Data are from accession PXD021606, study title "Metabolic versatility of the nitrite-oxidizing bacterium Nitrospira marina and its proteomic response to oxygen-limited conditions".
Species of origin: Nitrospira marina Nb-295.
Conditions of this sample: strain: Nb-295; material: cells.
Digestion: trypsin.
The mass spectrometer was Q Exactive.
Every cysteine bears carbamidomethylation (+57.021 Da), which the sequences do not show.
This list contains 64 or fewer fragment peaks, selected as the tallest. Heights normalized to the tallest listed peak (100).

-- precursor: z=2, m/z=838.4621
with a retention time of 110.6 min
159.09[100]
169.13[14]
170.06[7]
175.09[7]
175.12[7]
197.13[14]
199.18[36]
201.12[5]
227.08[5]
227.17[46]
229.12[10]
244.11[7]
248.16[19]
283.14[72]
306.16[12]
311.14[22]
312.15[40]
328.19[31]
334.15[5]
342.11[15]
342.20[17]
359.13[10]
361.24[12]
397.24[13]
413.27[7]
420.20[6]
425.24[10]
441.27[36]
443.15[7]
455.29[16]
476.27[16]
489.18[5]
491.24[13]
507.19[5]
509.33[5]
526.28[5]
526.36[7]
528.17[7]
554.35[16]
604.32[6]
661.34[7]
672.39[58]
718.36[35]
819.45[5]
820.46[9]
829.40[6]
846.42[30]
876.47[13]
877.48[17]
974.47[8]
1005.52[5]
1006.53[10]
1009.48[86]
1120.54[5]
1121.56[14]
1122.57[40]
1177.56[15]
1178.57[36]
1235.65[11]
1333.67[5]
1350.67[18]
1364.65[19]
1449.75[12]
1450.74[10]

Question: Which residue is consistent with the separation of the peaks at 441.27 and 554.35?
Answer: The residue matching the gap of 113.08 is leucine or isoleucine (L/I), residue mass 113.08.

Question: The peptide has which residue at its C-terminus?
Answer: Arginine, R.

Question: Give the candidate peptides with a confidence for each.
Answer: LIVDLIYQGGIANMR, probability 99%

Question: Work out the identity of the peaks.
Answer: [(175.12, "y1"), (199.18, "a2"), (227.17, "b2"), (306.16, "y2"), (328.19, "int(IVD)"), (342.20, "int(DLI)"), (413.27, "a4"), (420.20, "y3"), (441.27, "b4"), (491.24, "y4"), (526.36, "a5"), (554.35, "b5"), (604.32, "y5"), (661.34, "y6"), (718.36, "y7"), (829.40, "y8-NH3"), (846.42, "y8"), (1009.48, "y9"), (1122.57, "y10"), (1235.65, "y11"), (1350.67, "y12"), (1449.75, "y13")]

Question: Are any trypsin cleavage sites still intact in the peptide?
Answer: No missed sites.

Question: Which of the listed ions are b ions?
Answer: b2, b4 and b5.

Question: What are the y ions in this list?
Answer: y1, y2, y3, y4, y5, y6, y7, y8, y9, y10, y11, y12 and y13.